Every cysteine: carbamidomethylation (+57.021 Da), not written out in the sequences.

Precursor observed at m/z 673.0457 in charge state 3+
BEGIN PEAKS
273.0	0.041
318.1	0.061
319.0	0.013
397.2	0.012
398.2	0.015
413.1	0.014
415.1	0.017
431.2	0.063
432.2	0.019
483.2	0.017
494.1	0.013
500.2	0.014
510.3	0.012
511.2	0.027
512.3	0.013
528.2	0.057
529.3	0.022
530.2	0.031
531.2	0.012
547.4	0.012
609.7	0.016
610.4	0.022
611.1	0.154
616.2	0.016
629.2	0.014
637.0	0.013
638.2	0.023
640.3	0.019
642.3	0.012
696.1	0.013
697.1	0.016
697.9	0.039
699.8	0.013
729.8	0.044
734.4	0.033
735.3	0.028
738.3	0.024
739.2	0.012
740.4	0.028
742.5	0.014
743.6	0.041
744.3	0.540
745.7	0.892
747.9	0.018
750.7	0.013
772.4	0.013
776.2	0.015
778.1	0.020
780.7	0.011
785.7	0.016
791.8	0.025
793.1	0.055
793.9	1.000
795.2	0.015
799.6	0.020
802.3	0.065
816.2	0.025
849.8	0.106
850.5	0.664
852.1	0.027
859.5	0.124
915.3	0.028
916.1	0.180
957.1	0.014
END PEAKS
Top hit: DGQNIPIWPLLQPERKL
Est. probability: 0.99
Mods: none
Elemental formula: C93H149N25O25
Monoisotopic mass: 2016.1156 Da
Explained intensity: 24%
Bonds covered: 4 of 16
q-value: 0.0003
Protein: Probable lysophospholipase 2 (plb2, Q9UTH5)
Residues: 415-431
Organism: Schizosaccharomyces pombe
Stretches of unproven order: D1-Q3, P6-I7, W8-L17
Peaks accounted for:
ion	m/z
y12++	745.7
y14++	859.5
y13++	802.3
b5+	528.2
b7+	738.3
b5+ isotope	529.3
b7+ isotope	739.2

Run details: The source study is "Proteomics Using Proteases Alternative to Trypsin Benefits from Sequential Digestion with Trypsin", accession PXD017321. Source organism: Schizosaccharomyces pombe OY26. Experimental condition: strain: oy26; material: whole cell lysate; extract: in-gel digest with AspN. enzyme=Asp-N. Fragmentation by CID; spectra measured on LTQ Orbitrap Elite. The fragment scans are low resolution (about ±0.5 m/z).